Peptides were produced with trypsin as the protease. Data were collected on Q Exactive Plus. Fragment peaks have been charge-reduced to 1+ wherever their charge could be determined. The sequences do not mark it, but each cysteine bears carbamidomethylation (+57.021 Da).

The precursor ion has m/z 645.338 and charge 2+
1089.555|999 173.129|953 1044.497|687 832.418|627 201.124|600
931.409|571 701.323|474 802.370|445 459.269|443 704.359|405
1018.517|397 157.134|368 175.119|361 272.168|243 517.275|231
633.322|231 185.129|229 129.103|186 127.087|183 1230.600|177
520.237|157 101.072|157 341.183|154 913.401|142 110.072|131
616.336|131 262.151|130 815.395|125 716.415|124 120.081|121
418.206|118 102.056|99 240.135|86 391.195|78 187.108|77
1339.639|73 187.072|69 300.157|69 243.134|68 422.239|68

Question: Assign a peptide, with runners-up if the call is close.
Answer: TVASVQAIEESR (0.99)

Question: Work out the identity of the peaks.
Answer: 1089.555 [y10] | 173.129 [a2] | 832.418 [y7] | 201.124 [b2] | 704.359 [y6] | 1018.517 [y9] | 157.134 [internal AI-CO] | 175.119 [y1] | 633.322 [y5] | 185.129 [internal AI] | 520.237 [y4] | 101.072 [Q immonium] | 341.183 [b4-H2O] | 262.151 [y2] | 815.395 [y7-NH3] | 102.056 [E immonium] | 391.195 [y3] | 187.108 [internal SV] | 243.134 [internal IE]

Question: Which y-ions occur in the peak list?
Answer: y1, y2, y3, y4, y5, y6, y7, y9 and y10.

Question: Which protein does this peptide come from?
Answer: Oxidoreductase (HWQ14_07395, A0A7H8UCG1), residues 13 to 24 (other genes whose proteins hold it: 2).